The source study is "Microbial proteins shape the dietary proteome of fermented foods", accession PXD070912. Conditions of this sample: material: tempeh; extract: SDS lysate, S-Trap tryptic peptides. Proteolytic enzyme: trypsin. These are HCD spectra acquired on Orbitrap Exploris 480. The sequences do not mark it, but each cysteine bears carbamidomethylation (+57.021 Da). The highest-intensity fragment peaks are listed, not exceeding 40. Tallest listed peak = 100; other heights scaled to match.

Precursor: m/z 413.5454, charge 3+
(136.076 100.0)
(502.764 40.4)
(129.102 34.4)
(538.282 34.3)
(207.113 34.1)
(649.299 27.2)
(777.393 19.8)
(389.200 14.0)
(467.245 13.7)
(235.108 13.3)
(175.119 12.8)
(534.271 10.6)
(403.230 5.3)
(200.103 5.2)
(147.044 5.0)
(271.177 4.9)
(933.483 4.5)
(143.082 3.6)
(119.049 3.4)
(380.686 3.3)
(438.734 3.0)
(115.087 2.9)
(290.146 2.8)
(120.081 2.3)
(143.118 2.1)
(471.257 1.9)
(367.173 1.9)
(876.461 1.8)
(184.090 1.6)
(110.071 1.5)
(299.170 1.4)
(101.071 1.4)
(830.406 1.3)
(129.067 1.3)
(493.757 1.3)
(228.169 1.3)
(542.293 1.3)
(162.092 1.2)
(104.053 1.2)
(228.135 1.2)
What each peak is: internal-AG-CO = 101.071, Imm-M = 104.053, internal-AA-CO = 115.087, internal-AG = 129.067, Imm-Y = 136.076, internal-AA = 143.082, y1 = 175.119, internal-AAG = 200.103, a2 = 207.113, internal-AGV = 228.135, internal-VK = 228.169, b2 = 235.108, y2 = 290.146, internal-AAGV = 299.170, y6-NH3++ = 380.686, y6++ = 389.200, y3 = 403.230, y7++ = 438.734, y8++ = 467.245, y9-H2O++ = 493.757, y9++ = 502.764, y4 = 534.271, y10++ = 538.282, y5 = 649.299, y6 = 777.393, y7 = 876.461, y8 = 933.483
Interpretation: YAAGVKDMLDR
Certainty: 0.99
Mods: none; Chemical formula: C53H87N15O17S; Precursor error: +1.5 ppm; Explained intensity: 85%; Bond coverage: 10 of 10; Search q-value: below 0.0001; Observed mass: 1237.614 Da; Order not shown by the fragments: none